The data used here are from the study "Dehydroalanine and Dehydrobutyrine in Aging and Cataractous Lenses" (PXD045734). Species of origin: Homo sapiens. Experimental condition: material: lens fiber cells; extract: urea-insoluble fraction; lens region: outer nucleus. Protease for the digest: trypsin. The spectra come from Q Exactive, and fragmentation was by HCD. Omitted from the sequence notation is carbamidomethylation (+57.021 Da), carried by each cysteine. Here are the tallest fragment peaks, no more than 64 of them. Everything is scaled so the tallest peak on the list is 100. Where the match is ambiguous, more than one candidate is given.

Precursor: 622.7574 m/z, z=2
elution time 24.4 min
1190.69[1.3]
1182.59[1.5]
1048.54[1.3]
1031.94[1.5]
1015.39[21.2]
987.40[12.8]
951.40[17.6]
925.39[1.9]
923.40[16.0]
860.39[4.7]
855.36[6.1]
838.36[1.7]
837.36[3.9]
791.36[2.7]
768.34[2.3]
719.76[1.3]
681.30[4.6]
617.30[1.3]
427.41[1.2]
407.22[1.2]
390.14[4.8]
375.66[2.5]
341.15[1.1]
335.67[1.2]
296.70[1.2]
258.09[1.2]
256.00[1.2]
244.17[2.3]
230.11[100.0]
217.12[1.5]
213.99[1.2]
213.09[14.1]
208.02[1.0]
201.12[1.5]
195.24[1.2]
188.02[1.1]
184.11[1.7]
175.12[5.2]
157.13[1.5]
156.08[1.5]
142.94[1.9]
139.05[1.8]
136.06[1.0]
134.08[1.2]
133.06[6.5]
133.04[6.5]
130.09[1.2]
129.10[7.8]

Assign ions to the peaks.
133.06: y1+ | 230.11: y2+ | 390.14: y3+ | 681.30: b5+ | 341.15: b5++ | 768.34: b6+ | 855.36: b7+ | 1015.39: b8+ | 213.09: y2-NH3+ | 617.30: b5-CH4SO+ | 375.66: b6-H2O++ | 791.36: b7-CH4SO+ | 837.36: b7-H2O+ | 951.40: b8-CH4SO+ | 987.40: a8+ | 258.09: CP internal | 133.04: imm C(cam)

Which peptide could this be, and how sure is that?
RM[Oxidation]EFTSSCPN - almost certain, 99%